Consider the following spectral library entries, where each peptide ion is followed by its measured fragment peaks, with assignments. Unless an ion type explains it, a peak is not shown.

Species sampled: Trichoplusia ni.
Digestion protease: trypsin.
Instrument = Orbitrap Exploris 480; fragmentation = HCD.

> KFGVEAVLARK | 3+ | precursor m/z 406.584
120.081	121	imm F
129.102	332	y1-H2O
130.087	68	y1-NH3
157.098	63	internal GV
205.097	58	internal FG
244.171	198	y4++
286.138	56	internal GVE
293.705	95	y5++
329.225	85	y6++
357.177	77	internal GVEA
374.251	366	y3
404.267	56	a4
432.262	85	b4
471.792	63	y9++
487.335	999	y4
545.326	99	y10++
561.305	139	b5
586.404	271	y5
604.343	73	a6
614.328	70	b6-H2O
632.341	395	b6
657.442	245	y6
731.410	127	b7
786.481	75	y7
Match probability: 99%

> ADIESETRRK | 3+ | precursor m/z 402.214
129.102	63	y1-H2O
130.086	35	y1-NH3
147.113	56	y1
159.076	279	a2
187.071	213	b2
189.086	13	internal ES-CO
199.071	14	internal ES-H2O
201.123	180	internal DI-CO
215.139	67	internal IE-CO
217.082	16	internal ES
229.118	43	internal DI
243.134	52	internal IE
272.172	22	y4-NH3++
280.685	122	y4++
303.214	16	y2
345.207	14	y5++
379.716	19	y6-H2O++
388.722	387	y6++
444.238	133	y7-H2O++
444.731	124	y7-NH3++
453.243	737	y7++
500.779	57	y8-H2O++
501.273	128	y8-NH3++
509.785	999	y8++
543.336	56	y4-NH3
558.293	104	y9-H2O++
558.789	137	y9-NH3++
560.366	13	y4
567.299	785	y9++
672.380	22	y5-NH3
759.412	108	y6-NH3
776.438	18	y6
888.453	76	y7-NH3
Match probability: 99%